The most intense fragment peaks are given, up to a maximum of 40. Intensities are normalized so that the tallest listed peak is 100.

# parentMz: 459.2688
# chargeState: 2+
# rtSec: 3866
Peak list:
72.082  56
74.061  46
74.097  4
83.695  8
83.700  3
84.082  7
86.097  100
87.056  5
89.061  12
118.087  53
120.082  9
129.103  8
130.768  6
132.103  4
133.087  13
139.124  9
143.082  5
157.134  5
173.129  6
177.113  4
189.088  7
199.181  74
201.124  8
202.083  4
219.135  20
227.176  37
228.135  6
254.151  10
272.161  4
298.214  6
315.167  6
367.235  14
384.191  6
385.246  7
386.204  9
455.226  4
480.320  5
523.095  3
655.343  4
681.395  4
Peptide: LLASINSTV
Assignment confidence: near certain, 99%
PTMs: none
Formula: C40H72N10O14
Mass error: +0.1 ppm
Bonds covered: 5 of 8
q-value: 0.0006
Organism: Homo sapiens
Order not shown by the fragments: I5-S7
Annotation: 86.097 immonium L/I, 199.181 a2, 72.082 immonium V, 118.087 y1, 74.061 immonium T, 227.176 b2, 219.135 y2, 367.235 b4-18, 254.151 int(LAS-18), 386.204 int(ASIN), 201.124 y2-18, 189.088 int(ST), 385.246 b4, 298.214 b3, 315.167 int(SIN), 228.135 int(IN), 480.320 b5-18, 87.056 immonium N, 681.395 b7-18, 272.161 int(LAS), 202.083 int(NS)

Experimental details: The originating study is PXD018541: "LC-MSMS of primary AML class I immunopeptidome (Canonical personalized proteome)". The sample comes from Homo sapiens. Recorded for this sample: material: leukemic blasts; clinical group: acute myeloid leukemia; extract: MHC class I peptides. There was no protease digestion in this experiment. Spectra from Q Exactive HF.